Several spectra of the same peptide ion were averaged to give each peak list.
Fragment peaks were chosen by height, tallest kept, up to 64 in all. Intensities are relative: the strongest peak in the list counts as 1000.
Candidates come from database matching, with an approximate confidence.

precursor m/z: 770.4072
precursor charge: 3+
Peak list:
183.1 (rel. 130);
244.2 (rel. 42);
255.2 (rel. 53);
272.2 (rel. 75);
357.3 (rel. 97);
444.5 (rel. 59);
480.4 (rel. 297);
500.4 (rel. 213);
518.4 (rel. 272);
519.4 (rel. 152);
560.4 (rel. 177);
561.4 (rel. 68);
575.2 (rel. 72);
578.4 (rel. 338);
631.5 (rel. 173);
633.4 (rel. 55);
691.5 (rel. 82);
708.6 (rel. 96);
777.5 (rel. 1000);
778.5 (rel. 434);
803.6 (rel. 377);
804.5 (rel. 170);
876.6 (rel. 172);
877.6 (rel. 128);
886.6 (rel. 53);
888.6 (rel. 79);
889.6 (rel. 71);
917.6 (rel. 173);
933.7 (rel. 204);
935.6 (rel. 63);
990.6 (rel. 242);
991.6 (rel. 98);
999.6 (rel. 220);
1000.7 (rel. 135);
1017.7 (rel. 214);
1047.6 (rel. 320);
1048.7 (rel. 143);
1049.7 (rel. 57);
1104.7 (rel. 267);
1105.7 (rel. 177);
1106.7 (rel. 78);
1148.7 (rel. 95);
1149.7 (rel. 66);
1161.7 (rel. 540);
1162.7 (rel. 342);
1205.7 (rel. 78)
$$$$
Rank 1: PHVAILDGITMGGGGGVSIPGTFR
Certainty: 99%
Alternative assignments: none close
Mods: none
Formula: C102H165N29O30S
Intensity explained: 79%
Fragment ions: 480.4 y4, 777.5 y7, 876.6 y8, 933.7 y9, 990.6 y10, 1047.6 y11, 1104.7 y12, 1161.7 y13, 518.4 b5, 631.5 b6, 803.6 b8, 1017.7 b10, 1148.7 b11, 1205.7 b12, 560.4 y5-NH3, 999.6 b10-H2O, 708.6 b16-H2O++, 888.6 a9, 500.4 b5-H2O or b10-H2O++, 561.4 y5-NH3 isotope, 778.5 y7 isotope, 804.5 b8 isotope, 991.6 y10 isotope, 1000.7 b10-H2O isotope, 1048.7 y11 isotope, 1105.7 y12 isotope, 1149.7 b11 isotope, 1162.7 y13 isotope

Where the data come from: This one is from Zea mays. The data were collected using HCD fragmentation. Fragment m/z values are accurate only to about 0.5.